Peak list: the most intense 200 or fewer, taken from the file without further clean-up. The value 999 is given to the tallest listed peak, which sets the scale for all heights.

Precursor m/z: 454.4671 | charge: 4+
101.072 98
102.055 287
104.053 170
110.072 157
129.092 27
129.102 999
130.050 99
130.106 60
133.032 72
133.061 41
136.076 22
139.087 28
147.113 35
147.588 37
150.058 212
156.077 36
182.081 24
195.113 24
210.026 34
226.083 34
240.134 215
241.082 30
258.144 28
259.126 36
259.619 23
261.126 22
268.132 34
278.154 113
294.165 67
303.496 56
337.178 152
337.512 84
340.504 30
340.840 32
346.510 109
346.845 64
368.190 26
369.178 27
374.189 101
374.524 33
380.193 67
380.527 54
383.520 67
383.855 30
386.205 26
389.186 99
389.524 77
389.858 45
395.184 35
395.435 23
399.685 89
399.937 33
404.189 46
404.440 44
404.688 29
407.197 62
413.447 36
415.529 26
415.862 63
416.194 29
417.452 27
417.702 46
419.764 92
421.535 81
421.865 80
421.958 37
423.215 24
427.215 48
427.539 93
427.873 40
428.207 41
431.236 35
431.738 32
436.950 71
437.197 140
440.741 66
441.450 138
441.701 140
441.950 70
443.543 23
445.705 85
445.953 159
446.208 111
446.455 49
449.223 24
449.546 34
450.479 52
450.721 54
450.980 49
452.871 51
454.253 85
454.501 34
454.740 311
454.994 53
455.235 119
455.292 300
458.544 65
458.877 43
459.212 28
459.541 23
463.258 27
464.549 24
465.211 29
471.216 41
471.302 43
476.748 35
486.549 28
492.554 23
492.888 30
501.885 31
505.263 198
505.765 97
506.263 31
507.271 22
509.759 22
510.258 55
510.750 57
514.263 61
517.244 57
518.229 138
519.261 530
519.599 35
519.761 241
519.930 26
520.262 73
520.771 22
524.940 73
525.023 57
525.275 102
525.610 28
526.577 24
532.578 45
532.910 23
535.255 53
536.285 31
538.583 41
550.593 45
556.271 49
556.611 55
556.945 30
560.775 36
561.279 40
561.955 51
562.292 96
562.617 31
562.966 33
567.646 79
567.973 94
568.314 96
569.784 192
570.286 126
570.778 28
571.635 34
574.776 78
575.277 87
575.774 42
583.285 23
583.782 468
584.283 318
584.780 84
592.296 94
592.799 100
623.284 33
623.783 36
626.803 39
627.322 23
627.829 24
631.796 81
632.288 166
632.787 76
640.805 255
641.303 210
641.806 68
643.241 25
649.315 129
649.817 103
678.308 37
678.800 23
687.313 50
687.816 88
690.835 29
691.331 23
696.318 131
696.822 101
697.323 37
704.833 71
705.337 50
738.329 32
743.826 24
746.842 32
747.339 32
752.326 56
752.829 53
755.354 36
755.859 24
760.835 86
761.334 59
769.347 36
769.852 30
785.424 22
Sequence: HRELRSEEENQEKM, confident
Calculated monoisotopic mass: 1813.8377 Da | Precursor error: +0.9 ppm | Matched intensity: 37% | Backbone bonds with an ion: 9 of 13 | Taxon: Homo sapiens | Measured neutral mass: 1813.839 Da | Order not fixed by the main ion series: H1-R2, L4-E7
Fragment ions: y1 at 150.058 | y2 at 278.154 | y3 at 407.197 | y4 at 535.255 | y4++ at 268.132 | b2 at 294.165 | b2++ at 147.588 | b3 at 423.215 | b7+++ at 303.496 | b8++ at 519.261 | b8+++ at 346.510 | b9++ at 583.782 | b10++ at 640.805 | b10+++ at 427.539 | b11++ at 704.833 | y2-NH3 at 261.126 | y3-H2O at 389.186 | y4-H2O at 517.244 | y4-NH3 at 518.229 | y4-H2O++ at 259.126 | y4-NH3++ at 259.619 | y11-H2O++ at 687.816 | b8-H2O++ at 510.258 | b8-NH3++ at 510.750 | b9-H2O++ at 574.776 | b10-H2O++ at 631.796 | b10-NH3++ at 632.288 | b11-NH3++ at 696.318 | b12-NH3++ at 760.835 | QEK internal at 386.205 | immonium Q at 101.072 | immonium E at 102.055 | immonium M at 104.053 | immonium H at 110.072 | b8+++ M+1 at 346.845 | b10+++ M+1 at 427.873 | b10+++ M+2 at 428.207 | b8++ M+1 at 519.761 | b8++ M+2 at 520.262 | b9-H2O++ M+1 at 575.277 | b9-H2O++ M+2 at 575.774 | b9++ M+1 at 584.283 | b9++ M+2 at 584.780 | b10-NH3++ M+1 at 632.787 | b10++ M+1 at 641.303 | b10++ M+2 at 641.806 | b11-NH3++ M+1 at 696.822 | b11-NH3++ M+2 at 697.323 | b11++ M+1 at 705.337 | b12-NH3++ M+1 at 761.334

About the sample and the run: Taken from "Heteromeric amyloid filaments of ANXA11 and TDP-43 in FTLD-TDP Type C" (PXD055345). The sample is from Homo sapiens. Experimental condition: material: prefrontal cortex, sarkosyl-insoluble filament extract; clinical group: FTLD-TDP type C; extract: sarkosyl-insoluble, chymotrypsin digest; fraction: 1. The protein sample was treated with chymotrypsin for digestion. These are HCD spectra acquired on Q Exactive Plus.